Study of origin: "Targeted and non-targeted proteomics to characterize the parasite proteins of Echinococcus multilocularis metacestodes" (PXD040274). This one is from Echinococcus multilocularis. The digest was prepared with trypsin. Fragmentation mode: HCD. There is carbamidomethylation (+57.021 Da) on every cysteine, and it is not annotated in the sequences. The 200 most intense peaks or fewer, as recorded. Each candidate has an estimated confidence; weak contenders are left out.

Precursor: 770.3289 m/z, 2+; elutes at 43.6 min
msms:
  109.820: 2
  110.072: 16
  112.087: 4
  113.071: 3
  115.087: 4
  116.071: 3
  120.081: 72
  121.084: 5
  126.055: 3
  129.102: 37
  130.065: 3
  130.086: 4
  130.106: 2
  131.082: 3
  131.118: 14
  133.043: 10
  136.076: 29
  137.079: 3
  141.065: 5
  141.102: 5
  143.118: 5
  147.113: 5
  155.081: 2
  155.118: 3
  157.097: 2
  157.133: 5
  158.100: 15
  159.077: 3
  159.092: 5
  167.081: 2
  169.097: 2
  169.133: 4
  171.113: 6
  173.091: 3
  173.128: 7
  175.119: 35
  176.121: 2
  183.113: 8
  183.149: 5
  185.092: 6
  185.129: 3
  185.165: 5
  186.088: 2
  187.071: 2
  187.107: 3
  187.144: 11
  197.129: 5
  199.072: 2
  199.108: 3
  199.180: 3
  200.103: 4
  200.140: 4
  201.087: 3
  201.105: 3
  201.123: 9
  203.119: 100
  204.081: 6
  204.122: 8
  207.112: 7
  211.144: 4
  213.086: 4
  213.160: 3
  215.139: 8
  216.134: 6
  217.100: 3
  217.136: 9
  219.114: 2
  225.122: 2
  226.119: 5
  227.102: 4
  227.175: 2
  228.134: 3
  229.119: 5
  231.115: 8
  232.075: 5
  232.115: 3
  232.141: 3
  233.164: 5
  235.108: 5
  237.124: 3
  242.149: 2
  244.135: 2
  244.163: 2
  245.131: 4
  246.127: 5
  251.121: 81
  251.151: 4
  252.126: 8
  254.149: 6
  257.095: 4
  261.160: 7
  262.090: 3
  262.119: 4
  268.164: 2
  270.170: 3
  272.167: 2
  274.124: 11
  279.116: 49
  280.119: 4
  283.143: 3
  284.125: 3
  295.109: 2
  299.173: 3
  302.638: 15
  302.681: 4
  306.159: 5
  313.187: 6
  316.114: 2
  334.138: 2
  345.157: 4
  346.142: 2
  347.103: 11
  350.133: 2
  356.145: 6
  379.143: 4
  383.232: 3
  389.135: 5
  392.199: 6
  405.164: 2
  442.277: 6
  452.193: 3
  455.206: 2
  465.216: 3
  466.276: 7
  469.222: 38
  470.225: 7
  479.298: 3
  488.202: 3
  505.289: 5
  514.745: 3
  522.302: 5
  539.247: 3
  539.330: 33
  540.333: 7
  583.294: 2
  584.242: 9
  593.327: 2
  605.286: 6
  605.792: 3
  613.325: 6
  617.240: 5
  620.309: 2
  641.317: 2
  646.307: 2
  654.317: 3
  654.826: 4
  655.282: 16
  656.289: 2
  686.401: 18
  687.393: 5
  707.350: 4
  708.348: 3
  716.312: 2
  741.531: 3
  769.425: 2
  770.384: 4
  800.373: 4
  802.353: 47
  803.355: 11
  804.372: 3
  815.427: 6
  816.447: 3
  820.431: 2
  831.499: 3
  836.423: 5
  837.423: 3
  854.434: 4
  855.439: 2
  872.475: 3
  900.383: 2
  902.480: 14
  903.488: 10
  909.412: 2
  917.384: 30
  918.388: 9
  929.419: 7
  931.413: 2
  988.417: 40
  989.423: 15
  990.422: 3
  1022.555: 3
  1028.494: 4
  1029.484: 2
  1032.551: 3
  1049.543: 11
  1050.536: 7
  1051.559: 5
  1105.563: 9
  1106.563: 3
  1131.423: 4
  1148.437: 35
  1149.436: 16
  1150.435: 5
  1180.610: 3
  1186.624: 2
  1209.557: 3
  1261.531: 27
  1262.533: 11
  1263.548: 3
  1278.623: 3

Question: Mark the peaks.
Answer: 175.119 [y_1 +R]; 306.159 [y_2 +M]; 469.222 [y_3 +Y]; 655.282 [y_5 +AD]; 802.353 [y_6 +F]; 917.384 [y_7 +D]; 988.417 [y_8 +A]; 1261.531 [y_10 +LC]; 279.116 [b_2 +FM]; 392.199 [b_3 +L]; 452.193 [y_3-17]; 1131.423 [y_9-17]; 251.121 [a_2]; 159.077 [int(AD-28)]; 187.071 [int(AD)]; 204.081 [int(CA-28)]; 217.136 [int(ML-28)]; 219.114 [int(FA)]; 232.075 [int(CA)]; 245.131 [int(ML)]; 246.127 [int(LC-28)]; 274.124 [int(LC)]; 295.109 [int(YM)]; 334.138 [int(ADF)]; 345.157 [int(LCA)]; 347.103 [int(CAD)]; 350.133 [int(ADY)]; 405.164 [int(MLC)]; 112.087 [imm. R-17]; 120.081 [imm. F]; 133.043 [imm. C(cam)]; 136.076 [imm. Y]; 121.084 [imm. F iso1]; 137.079 [imm. Y iso1]; 176.121 [y_1 iso1]; 252.126 [a_2 iso1]; 280.119 [b_2 iso1]; 470.225 [y_3 iso1]; 656.289 [y_5 iso1]; 803.355 [y_6 iso1]; 918.388 [y_7 iso1]; 989.423 [y_8 iso1]; 990.422 [y_8 iso2]; 1262.533 [y_10 iso1]

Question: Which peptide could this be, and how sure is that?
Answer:
1) FMLCADFADYMR	0.99